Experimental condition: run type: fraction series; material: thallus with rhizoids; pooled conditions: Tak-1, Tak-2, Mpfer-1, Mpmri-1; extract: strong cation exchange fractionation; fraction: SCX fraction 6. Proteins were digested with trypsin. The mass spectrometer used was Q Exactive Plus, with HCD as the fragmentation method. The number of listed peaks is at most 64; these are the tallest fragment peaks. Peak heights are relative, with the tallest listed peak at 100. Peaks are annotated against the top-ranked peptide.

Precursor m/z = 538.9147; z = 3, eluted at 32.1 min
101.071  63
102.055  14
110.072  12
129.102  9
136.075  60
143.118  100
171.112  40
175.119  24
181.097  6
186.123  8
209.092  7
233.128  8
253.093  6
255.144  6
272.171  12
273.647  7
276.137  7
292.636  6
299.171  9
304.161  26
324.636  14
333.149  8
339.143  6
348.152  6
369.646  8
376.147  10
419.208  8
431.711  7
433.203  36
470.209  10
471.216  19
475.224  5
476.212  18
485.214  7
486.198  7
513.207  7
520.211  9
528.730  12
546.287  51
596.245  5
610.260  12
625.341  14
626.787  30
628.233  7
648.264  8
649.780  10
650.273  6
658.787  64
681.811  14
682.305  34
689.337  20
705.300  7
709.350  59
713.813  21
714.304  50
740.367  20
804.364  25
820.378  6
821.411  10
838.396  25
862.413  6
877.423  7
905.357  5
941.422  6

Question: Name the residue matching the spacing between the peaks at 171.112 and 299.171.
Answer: The spacing of 128.059 matches glutamine (Q), whose residue mass is 128.059.

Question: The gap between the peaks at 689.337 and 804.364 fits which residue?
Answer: The observed gap, 115.027, agrees with the residue mass of asparagine (N) with deamidation, 115.027.

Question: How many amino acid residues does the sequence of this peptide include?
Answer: 14 residues.

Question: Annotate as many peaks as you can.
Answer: y1 = 175.119, y2 = 272.171, y3 = 419.208, y6 = 689.337, y7 = 804.364, y8 = 941.422, y8++ = 471.216, y9++ = 528.730, y10++ = 610.260, y11++ = 658.787, b2 = 171.112, b3 = 299.171, y2-NH3 = 255.144, y6-CH4SO = 625.341, y7-CH4SO = 740.367, y8-CH4SO = 877.423, y9-NH3++ = 520.211, y11-CH4SO++ = 626.787, y11-H2O++ = 649.780, y11-NH3++ = 650.273, y12-H2O++ = 713.813, y12-NH3++ = 714.304, a2 = 143.118, internal DH = 253.093, internal PYD = 376.147, internal PYDH = 513.207, internal PYDHN[+0.9840] = 628.233, Imm-Q = 101.071, Imm-H = 110.072, Imm-Y = 136.075

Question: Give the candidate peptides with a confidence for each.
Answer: AVQPYDHN[+0.9840]GNVM[+15.9949]PR (0.99)

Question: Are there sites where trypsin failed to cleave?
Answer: Missed sites: 0.